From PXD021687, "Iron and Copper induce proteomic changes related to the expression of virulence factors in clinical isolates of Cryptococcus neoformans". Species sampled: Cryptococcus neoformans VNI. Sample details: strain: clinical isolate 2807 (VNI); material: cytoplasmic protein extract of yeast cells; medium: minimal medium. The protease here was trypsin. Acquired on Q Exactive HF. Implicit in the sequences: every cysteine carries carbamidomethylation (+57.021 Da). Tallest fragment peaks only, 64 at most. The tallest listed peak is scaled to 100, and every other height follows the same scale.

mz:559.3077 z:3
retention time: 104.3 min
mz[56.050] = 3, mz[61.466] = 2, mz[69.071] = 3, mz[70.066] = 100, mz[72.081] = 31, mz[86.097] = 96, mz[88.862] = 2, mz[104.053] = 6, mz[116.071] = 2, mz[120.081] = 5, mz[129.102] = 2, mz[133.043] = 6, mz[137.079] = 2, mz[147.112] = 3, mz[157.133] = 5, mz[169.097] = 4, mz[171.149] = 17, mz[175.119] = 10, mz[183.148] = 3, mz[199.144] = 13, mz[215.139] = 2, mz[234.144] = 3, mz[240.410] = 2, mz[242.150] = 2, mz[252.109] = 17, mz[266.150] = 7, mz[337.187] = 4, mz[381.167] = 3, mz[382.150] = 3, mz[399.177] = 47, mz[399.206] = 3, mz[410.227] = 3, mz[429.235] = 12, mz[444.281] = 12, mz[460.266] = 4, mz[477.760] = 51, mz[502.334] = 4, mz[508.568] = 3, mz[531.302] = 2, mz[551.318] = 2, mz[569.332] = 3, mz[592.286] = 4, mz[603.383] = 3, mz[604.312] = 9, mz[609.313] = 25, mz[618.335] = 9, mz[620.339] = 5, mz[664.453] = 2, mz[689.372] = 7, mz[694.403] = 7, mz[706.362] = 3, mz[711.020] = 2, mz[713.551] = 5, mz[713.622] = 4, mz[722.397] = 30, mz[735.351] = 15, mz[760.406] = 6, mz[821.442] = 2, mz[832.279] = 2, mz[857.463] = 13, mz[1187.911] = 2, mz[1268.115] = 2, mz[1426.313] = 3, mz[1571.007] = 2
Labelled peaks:
  175.12 y1
  460.27 y3
  531.30 y4
  618.34 y5
  689.37 y6
  760.41 y7
  857.46 y8
  429.24 y8++
  477.76 y9++
  252.11 b2
  399.18 b3
  609.31 b5
  722.40 b6
  410.23 b7++
  381.17 b3-H2O
  382.15 b3-NH3
  592.29 b5-NH3
  694.40 a6
  169.10 int. PA
  266.15 int. PPA
  337.19 int. PPAA
  70.07 imm. P
  72.08 imm. V
  86.10 imm. L/I
  120.08 imm. F
Candidate: NHFPLLPPAASAWVR 99%
Elemental formula: C80H118N22O18
Theoretical neutral mass: 1674.8994 Da
From protein: Proteasome subunit beta (CNAG_02886, J9VQ27)
Species: Cryptococcus neoformans
Order not shown by the fragments: N1-H2, P4-L5, W13-V14